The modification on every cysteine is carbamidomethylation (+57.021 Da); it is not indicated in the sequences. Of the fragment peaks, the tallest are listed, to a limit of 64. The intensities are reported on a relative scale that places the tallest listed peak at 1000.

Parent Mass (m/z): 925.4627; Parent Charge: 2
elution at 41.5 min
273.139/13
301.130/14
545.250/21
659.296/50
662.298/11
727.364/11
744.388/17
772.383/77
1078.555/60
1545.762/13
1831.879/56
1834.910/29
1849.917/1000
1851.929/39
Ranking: {"HYLMNIPTNDIDLYK": "very likely, 90%"}
Backbone bonds with an ion: 4 of 14
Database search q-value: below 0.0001
Neutral mass: 1848.911 Da
Order taken from the database: H1-Y2, L3-M4, P7-K15
Fragment annotation:
273.139/13 a2
301.130/14 b2
545.250/21 b4
659.296/50 b5
662.298/11 unassigned
727.364/11 unassigned
744.388/17 a6
772.383/77 b6
1078.555/60 y9
1545.762/13 unassigned
1831.879/56 unassigned
1834.910/29 unassigned
1849.917/1000 precursor
1851.929/39 unassigned

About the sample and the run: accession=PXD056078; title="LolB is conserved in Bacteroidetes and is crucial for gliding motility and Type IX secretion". Biological source: Flavobacterium johnsoniae. Membranes pelleted by ultracentrifugation, inner membrane solubilized with N-lauroylsarcosine; FASP trypsin digestion; nanoElute2 60 min gradient, C18 25 cm column; timsTOF Pro PASEF; PEAKS label-free quantification. Cleaved with trypsin. The instrument in this experiment was timsTOF Pro.